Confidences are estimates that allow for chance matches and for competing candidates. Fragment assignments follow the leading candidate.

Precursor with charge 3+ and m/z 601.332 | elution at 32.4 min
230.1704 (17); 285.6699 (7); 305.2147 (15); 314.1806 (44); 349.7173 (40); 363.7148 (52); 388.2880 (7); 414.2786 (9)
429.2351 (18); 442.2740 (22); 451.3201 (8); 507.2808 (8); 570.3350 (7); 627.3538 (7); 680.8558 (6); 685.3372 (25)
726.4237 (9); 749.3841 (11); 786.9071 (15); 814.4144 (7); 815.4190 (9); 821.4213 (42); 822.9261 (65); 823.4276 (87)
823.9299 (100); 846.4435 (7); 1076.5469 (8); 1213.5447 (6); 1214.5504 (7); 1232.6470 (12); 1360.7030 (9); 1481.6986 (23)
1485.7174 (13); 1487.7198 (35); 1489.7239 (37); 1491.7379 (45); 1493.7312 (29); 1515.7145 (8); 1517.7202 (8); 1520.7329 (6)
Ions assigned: y1 (451.3201) | y6 (1076.5469) | y7 (1232.6470) | y8 (1360.7030) | y8^2 (680.8558) | b1 (442.2740) | b2 (570.3350) | b2^2 (285.6699) | b3 (726.4237) | b3^2 (363.7148) | y4-NH3 (821.4213) | a1 (414.2786) | intact tag (305.2147)
Interpretation: (tmtpro)-HQRTHEEEK(tmtpro), 0.95
Modified residues: a TMTpro tag on the N-terminus and a TMTpro tag on K9 | Calculated mass: 1800.9728 Da | Bonds covered: 4 of 8 | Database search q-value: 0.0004 | From protein: Zinc finger and SCAN domain containing 25 (Zscan25, B2RX31) | Residues: 364-372 | Organism: Mus musculus | Precursor neutral mass: 1800.974 Da | Order not shown by the fragments: T4-E8

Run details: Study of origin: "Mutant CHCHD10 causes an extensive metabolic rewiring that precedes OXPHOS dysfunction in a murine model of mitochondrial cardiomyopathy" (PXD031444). This sample is of Mus musculus origin. The proteins were cleaved with trypsin. Instrument and fragmentation method: Orbitrap Fusion Lumos, HCD.